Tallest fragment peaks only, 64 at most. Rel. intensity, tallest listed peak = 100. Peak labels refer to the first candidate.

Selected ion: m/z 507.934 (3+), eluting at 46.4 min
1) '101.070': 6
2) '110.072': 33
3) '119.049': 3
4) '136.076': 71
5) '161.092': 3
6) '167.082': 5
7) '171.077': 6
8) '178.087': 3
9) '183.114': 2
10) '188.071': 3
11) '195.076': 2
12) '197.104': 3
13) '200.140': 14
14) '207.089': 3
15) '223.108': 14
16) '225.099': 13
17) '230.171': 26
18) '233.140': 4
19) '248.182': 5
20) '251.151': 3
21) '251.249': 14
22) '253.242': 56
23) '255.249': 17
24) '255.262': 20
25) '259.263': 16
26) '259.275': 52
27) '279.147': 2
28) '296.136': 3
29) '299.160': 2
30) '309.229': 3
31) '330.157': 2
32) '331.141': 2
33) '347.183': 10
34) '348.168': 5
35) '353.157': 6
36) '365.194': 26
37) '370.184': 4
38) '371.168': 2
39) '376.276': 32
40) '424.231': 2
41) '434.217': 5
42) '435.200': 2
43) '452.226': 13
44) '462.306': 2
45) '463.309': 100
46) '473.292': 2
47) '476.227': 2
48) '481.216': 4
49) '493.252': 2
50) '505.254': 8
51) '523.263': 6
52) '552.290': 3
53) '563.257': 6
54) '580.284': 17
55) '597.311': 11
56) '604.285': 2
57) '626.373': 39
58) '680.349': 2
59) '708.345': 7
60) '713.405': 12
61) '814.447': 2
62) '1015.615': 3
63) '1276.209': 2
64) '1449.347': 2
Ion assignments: y1 376.28, y2 463.31, y3 626.37, y4 713.41, y5 814.45, b3 365.19, b4 452.23, b5 523.26, b6 580.28, b7 708.35, b3-H2O 347.18, b3-NH3 348.17, b4-H2O 434.22, b4-NH3 435.20, b5-H2O 505.25, b6-NH3 563.26, a2 200.14, a4 424.23, a6 552.29, a7 680.35, internal HS-CO 197.10, internal HS-H2O 207.09, internal HS 225.10, internal LH 251.15, internal HSA 296.14, internal HSAG 353.16, immonium Q 101.07, immonium H 110.07, immonium Y 136.08, tag ion 230.17
Rank 1: NLHSAGQTSYSK[+229.1629] (prob. 99%)
Mods: a TMT 6/10/11-plex tag on K12
Formula: C62[13C]4H105N18[15N]O22
Calculated monoisotopic mass: 1520.7786 Da
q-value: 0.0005
Precursor neutral mass: 1520.780 Da
Order taken from the database: N1-H3

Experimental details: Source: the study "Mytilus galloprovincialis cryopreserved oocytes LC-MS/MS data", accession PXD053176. The biological material was derived from Mytilus galloprovincialis. The protease used was trypsin. Tandem mass spectra were obtained on LTQ Orbitrap Elite.